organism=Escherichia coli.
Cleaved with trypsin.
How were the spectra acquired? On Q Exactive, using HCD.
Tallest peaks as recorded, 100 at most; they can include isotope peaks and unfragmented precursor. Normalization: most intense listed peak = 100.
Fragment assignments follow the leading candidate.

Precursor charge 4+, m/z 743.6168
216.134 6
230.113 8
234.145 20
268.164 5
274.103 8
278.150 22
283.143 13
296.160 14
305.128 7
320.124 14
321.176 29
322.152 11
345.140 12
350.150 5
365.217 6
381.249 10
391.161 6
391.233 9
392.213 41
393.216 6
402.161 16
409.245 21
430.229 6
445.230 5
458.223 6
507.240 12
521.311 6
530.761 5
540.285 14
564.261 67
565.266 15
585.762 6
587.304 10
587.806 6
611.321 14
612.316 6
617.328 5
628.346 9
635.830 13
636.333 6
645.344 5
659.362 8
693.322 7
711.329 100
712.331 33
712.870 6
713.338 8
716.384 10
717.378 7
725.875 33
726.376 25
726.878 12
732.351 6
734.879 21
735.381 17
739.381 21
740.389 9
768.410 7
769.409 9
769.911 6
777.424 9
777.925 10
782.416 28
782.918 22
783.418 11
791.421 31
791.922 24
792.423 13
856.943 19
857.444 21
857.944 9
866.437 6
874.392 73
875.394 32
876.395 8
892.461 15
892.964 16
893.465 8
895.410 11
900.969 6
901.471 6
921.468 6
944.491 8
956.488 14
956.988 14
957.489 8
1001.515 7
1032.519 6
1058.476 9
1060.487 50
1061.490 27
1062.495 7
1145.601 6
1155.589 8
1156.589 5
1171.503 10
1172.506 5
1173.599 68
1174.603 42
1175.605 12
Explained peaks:
m/z 234.145: y2 +SK
m/z 321.176: y3 +S
m/z 392.213: y4 +A
m/z 507.240: y5 +D
m/z 564.261: y6 +G
m/z 711.329: y7 +F
m/z 874.392: y8 +Y
m/z 230.113: b2 +(+57.02)-AT
m/z 402.161: b4 +GD
m/z 530.761: b10++
m/z 1173.599: b11 +L
m/z 587.304: b11++
m/z 635.830: b12++ +P
m/z 734.879: b14++ +PT
m/z 791.421: b15++ +L
m/z 856.943: b16++ +M
m/z 892.461: b17++ +A
m/z 956.488: b18++ +Q
m/z 216.134: y2-H2O
m/z 693.322: y7-H2O
m/z 1171.503: y10-NH3
m/z 585.762: y10-H2O++
m/z 1155.589: b11-H2O
m/z 725.875: b14-H2O++
m/z 782.416: b15-H2O++
m/z 1145.601: a11
m/z 274.103: int. TGD
m/z 278.150: int. PPT-H2O
m/z 296.160: int. PPT
m/z 320.124: int. FGD
m/z 322.152: int. WY-CO
m/z 350.150: int. WY
m/z 391.161: int. FGDA
m/z 409.245: int. LPPT
m/z 540.285: int. PPTLM
m/z 611.321: int. PPTLMA
m/z 393.216: y4 iso1
m/z 565.266: y6 iso1
m/z 587.806: b11++ iso1
m/z 636.333: b12++ iso1
m/z 712.331: y7 iso1
m/z 713.338: y7 iso2
m/z 726.376: b14-H2O++ iso1
m/z 726.878: b14-H2O++ iso2
m/z 735.381: b14++ iso1
m/z 782.918: b15-H2O++ iso1
m/z 783.418: b15-H2O++ iso2
m/z 791.922: b15++ iso1
m/z 792.423: b15++ iso2
m/z 857.444: b16++ iso1
m/z 857.944: b16++ iso2
m/z 875.394: y8 iso1
m/z 876.395: y8 iso2
m/z 892.964: b17++ iso1
m/z 893.465: b17++ iso2
m/z 956.988: b18++ iso1
m/z 957.489: b18++ iso2
m/z 1156.589: b11-H2O iso1
m/z 1172.506: y10-NH3 iso1
m/z 1174.603: b11 iso1
m/z 1175.605: b11 iso2
Candidate sequences:
  (+57.02)-ATGDIATVHHLPPTLMAQWYFGDASSK (uncertain, 40%)
  ATGDIATVHH(+57.02)LPPTLMAQWYFGDASSK (outside chance, 15%)
  ATGDIATVH(+57.02)HLPPTLMAQWYFGDASSK (outside chance, 5%)
  other (uncertain, 40%)
Precursor neutral mass: 2970.438 Da